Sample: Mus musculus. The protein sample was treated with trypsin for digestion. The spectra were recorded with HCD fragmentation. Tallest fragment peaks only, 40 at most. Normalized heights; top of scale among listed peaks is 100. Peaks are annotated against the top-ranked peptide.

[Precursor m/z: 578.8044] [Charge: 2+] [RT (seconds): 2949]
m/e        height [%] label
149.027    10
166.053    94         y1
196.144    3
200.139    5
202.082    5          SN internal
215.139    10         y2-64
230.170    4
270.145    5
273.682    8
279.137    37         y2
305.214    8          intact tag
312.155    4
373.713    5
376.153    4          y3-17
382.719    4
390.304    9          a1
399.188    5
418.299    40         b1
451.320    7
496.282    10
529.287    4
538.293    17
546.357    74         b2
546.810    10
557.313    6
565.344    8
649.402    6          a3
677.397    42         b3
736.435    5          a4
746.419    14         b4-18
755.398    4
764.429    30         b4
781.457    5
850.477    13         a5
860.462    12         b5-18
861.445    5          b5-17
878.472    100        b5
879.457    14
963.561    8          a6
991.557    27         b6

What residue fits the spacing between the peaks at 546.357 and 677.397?
Observed difference: 131.040. Matching residue: methionine (M). Residue mass: 131.040.

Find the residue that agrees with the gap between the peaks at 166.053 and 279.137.
Here the gap is 113.084, a match for leucine or isoleucine (L/I) with its residue mass of 113.084.

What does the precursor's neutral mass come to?
Computed: 1155.594 Da. Method: (m/z − 1.00728) × 2.

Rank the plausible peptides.
1. (+304.21)-IQMSNLM(+15.99): 0.99

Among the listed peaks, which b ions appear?
b1, b2, b3, b4, b5 and b6.

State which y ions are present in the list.
y1 and y2.